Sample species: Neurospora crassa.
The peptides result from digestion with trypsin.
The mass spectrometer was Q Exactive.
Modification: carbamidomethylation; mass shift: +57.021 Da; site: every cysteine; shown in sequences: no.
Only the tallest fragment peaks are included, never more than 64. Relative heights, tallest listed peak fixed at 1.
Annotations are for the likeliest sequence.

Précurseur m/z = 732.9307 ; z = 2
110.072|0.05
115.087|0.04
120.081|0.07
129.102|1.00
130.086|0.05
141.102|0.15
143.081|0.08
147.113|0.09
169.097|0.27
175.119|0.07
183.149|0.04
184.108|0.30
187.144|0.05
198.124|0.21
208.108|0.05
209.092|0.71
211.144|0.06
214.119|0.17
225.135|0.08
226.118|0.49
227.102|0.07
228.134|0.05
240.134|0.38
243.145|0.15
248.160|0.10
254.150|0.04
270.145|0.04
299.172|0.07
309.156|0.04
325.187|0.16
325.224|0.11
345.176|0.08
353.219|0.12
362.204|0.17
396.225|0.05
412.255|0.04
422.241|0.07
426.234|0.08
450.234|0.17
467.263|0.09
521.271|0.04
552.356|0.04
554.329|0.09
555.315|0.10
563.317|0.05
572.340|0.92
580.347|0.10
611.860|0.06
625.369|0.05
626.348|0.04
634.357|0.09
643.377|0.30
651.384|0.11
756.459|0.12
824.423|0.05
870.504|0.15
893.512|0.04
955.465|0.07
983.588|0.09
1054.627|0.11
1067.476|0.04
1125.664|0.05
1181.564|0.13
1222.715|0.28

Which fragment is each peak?
ion	m/z
y_1	147.11
y_2	248.16
y_3	362.20
y_5	572.34
y_6	643.38
y_7	756.46
y_8	870.50
y_9	983.59
y_10	1054.63
y_11	1125.66
y_12	1222.72
y_12^2	611.86
b_2	243.15
b_9	893.51
y_1-H2O	129.10
y_1-NH3	130.09
y_3-NH3	345.18
y_5-H2O	554.33
y_5-NH3	555.32
y_6-H2O	625.37
y_6-NH3	626.35
b_2-H2O	225.14
b_2-NH3	226.12
int. PAA	240.13
int. ALN	299.17
int. PLN	325.19
int. PAAL	353.22
int. NLAP	396.23
int. ALNL	412.26
int. PLNT	426.23
int. PAALN	467.26
int. PAALNL	580.35

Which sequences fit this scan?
{"NKPAALNLAPLNTK": "99%"}

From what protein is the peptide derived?
MIF4G domain-containing protein (NCU07868, U9WGE0), residues 874 to 887.